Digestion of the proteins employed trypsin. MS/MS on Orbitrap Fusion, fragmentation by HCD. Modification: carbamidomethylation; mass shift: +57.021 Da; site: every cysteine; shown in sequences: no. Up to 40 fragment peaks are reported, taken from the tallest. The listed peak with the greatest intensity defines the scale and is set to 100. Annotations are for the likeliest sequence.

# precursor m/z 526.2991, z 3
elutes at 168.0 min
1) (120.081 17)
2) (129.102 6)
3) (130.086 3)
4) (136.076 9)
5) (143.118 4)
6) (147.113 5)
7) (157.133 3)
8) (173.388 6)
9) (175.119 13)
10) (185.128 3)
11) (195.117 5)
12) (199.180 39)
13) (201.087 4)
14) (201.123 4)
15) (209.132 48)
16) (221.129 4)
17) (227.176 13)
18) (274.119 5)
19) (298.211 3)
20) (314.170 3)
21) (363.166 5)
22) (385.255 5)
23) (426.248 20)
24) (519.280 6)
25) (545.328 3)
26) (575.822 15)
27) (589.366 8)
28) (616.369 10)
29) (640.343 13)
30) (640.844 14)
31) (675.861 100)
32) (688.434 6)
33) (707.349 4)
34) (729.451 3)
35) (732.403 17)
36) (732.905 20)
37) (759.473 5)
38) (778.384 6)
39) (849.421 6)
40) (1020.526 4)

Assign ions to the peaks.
[(175.119, "y1+ +R"), (385.255, "y3+ +PI"), (426.248, "y6++ +YFR"), (519.280, "y8++ +AD"), (575.822, "y9++ +I"), (640.343, "y10++ +E"), (675.861, "y11++ +A"), (732.403, "y12++ +L"), (227.176, "b2+ +LL"), (298.211, "b3+ +A"), (1020.526, "y8-NH3+"), (199.180, "a2+"), (157.133, "internal-LA-CO"), (185.128, "internal-LA"), (201.087, "internal-AE"), (314.170, "internal-LAE"), (120.081, "imm. F"), (136.076, "imm. Y"), (640.844, "y10++ 13C"), (732.905, "y12++ 13C")]

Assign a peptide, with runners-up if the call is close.
LLAEIADYFRPIR (0.99)

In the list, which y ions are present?
y1, y3, y6, y8, y9, y10, y11 and y12.